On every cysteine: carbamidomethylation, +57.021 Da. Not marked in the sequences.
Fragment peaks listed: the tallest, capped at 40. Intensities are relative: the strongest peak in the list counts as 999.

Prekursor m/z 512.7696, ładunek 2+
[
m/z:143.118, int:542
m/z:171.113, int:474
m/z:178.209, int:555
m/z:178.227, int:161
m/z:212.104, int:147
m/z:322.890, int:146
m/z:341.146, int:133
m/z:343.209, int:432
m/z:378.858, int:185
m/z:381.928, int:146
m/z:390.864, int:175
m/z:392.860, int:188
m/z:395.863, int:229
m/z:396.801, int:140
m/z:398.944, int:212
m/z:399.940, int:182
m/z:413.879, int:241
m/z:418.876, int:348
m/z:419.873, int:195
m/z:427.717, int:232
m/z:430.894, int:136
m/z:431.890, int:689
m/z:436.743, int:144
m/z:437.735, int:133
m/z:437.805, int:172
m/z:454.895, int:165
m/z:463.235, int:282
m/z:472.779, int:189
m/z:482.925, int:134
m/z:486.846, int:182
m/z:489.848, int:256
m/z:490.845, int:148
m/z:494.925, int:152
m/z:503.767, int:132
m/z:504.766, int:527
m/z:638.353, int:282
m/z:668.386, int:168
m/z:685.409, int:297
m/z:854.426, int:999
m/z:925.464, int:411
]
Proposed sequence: VASEAEKYK
Assignment confidence: strong
Other contenders: none close
Molecular formula: C45H73N11O16; Error: +0.9 ppm; Cleavages seen: 3 of 8; Observed mass: 1023.525 Da; Stretches of unproven order: S3-E4, A5-K9
Annotated peaks: 854.426 [y7+], 143.118 [a2+], 171.113 [b2+], 925.464 [y8+], 638.353 [y5+], 463.235 [y8++], 427.717 [y7++], 503.767 [precursor-H2O++]

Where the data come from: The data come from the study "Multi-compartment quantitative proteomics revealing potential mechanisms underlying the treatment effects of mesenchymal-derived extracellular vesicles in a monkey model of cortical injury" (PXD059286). This sample is of Macaca mulatta origin. Conditions of this sample: material: depleted plasma; health: cortical injury of primary motor cortex; time: 14 days after injury (before second infusion). Proteolysis: trypsin. Measured on Orbitrap Fusion Lumos (HCD).